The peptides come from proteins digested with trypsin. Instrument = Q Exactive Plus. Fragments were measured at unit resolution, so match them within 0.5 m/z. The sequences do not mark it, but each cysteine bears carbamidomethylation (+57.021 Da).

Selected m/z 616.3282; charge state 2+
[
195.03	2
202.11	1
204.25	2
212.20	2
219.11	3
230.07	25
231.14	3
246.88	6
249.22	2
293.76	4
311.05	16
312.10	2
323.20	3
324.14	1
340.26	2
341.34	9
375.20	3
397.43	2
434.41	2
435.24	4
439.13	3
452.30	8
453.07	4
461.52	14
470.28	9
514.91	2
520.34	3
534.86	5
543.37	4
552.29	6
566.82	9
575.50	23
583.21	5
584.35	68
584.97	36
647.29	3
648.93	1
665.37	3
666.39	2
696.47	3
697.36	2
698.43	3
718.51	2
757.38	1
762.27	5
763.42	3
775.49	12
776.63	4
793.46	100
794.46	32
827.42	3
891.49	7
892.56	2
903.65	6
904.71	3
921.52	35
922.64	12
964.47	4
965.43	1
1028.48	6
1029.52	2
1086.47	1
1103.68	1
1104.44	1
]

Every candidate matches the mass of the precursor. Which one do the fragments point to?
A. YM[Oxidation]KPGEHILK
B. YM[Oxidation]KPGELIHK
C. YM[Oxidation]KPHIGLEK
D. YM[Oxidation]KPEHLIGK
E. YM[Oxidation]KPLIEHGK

Answer E: YM[Oxidation]KPLIEHGK. How many b and y ions does each candidate match? 9 for A, 9 for B, 9 for C, 13 for D and 18 for E.

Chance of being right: 0.99
Interpreted peaks: y7 (793.46), y8 (921.52), y7 isotope (794.46), b2 (311.05), y8^2+ (461.52), y8 isotope (922.64), y7-18 (775.49), y3 (341.34), y4 (470.28), y4-18 or y8-18^2+ (452.30), b7 (891.49), y8-18 (903.65), b8 (1028.48), b6 (762.27), y5 (583.21), y7-18 isotope (776.63), b3 (439.13), y6 (696.47), y8-18 isotope (904.71), b6 isotope (763.42), y3-18 (323.20), b8 isotope (1029.52), b7 isotope (892.56), y6 isotope (697.36)